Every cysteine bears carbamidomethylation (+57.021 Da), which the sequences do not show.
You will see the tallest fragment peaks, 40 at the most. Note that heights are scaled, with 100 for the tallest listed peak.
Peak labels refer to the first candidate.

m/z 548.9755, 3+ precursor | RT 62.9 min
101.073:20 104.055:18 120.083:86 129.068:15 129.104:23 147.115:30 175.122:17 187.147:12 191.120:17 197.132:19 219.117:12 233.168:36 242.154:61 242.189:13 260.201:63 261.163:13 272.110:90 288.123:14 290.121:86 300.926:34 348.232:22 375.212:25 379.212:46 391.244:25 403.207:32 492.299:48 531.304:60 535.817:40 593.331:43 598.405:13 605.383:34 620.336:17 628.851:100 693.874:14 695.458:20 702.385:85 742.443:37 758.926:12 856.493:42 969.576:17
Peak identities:
ion	m/z
y1	175.122
y3	379.212
y4	492.299
y5	605.383
y6	742.443
y7	856.493
y8	969.576
y9++	535.817
y10++	593.331
y11++	628.851
y12++	702.385
y13++	758.926
b2	129.068
b3	242.154
y11-NH3++	620.336
y12-NH3++	693.874
a2	101.073
internal-FA-CO	191.120
internal-FA	219.117
internal-LF-CO	233.168
internal-LF	261.163
internal-ADT	288.123
immonium F	120.083
Best hit: GALFADTLNHLIGFR (confidence 99%)
Molecular formula: C76H117N21O20; Monoisotopic mass: 1643.8784 Da; Precursor error: +16.0 ppm; Cleavages seen: 12 of 14; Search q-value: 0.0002; Neutral mass: 1643.905 Da

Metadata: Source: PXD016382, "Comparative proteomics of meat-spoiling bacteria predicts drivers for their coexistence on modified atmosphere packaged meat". Sample conditions: material: bacterial cells; medium: meat simulation medium; time: exponential growth phase. The protease used was trypsin. The instrument was Q Exactive HF-X, and the fragmentation method was HCD.